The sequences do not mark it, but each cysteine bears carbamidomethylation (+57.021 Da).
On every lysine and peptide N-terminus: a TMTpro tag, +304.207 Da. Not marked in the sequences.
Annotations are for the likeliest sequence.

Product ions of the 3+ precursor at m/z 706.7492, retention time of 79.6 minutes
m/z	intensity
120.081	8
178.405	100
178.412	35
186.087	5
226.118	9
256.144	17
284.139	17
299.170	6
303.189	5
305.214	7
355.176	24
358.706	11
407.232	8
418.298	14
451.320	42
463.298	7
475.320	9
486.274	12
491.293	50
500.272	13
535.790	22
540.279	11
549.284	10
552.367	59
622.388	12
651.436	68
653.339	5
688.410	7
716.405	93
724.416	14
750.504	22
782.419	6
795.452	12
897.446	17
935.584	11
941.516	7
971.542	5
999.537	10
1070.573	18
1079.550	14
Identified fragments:
| m/z | ion |
|---|---|
| 451.320 | y1 +K |
| 552.367 | y2 +T |
| 651.436 | y3 +V |
| 750.504 | y4 +V |
| 935.584 | y6 +GQ |
| 491.293 | b1 +W |
| 716.405 | b3 +PQ |
| 999.537 | b5 +PW |
| 1070.573 | b6 +A |
| 795.452 | b4-H2O |
| 463.298 | a1 |
| 688.410 | a3 |
| 971.542 | a5 |
| 186.087 | internal-GQ |
| 226.118 | internal-PQ |
| 256.144 | internal-PW-CO |
| 284.139 | internal-PW |
| 299.170 | internal-LGQ |
| 355.176 | internal-PWA |
| 653.339 | internal-PWALGQ |
| 305.214 | tag ion |
First choice: WPQPWALGQVVTK (99%)
Monoisotopic mass: 2117.2283 Da
Precursor error: -1.2 ppm
Explained intensity: 60%
Organism: Homo sapiens
Residues the ladder does not order: P2-Q3, P4-W5, G8-Q9

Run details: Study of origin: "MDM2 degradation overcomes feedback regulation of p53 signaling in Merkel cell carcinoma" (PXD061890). The sample derives from Homo sapiens. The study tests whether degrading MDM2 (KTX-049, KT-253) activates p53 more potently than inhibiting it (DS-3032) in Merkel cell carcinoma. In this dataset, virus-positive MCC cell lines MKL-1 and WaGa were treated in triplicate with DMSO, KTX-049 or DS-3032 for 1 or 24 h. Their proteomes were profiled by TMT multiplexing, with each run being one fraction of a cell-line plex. Enzymatic digestion was performed using trypsin. Mass spectrometer: Orbitrap Fusion Lumos. Fragmentation method: HCD.